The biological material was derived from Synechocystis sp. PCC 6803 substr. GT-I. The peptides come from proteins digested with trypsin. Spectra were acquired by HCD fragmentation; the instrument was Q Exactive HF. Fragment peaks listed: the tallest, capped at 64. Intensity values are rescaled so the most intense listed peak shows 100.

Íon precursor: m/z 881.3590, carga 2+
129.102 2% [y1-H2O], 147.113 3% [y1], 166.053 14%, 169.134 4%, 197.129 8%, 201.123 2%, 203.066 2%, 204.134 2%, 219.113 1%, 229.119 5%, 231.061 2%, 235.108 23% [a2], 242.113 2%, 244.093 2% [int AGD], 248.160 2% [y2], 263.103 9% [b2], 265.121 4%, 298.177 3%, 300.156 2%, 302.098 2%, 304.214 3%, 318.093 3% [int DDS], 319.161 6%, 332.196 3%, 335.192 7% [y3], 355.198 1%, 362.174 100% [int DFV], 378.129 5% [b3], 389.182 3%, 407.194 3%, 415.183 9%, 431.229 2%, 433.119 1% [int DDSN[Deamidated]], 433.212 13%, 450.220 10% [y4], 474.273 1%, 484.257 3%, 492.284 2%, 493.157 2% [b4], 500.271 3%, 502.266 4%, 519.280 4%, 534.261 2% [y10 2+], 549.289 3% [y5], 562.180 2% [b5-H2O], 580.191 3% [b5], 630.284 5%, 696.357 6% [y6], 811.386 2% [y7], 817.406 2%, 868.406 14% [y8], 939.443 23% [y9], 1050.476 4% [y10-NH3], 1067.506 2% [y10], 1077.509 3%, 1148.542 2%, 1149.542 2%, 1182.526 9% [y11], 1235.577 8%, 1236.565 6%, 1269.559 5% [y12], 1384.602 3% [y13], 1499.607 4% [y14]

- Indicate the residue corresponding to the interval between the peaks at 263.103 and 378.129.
  The peaks are 115.026 apart, matching aspartate (D) with residue mass 115.027.

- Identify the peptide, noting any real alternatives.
  DFDDSN[Deamidated]QAGDFVDSTK - 0.98

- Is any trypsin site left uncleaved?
  Missed cleavages: none.

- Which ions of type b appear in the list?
  b2, b3, b4 and b5.

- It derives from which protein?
  Sll0529 protein (sll0529, Q55517), residues 250 to 265.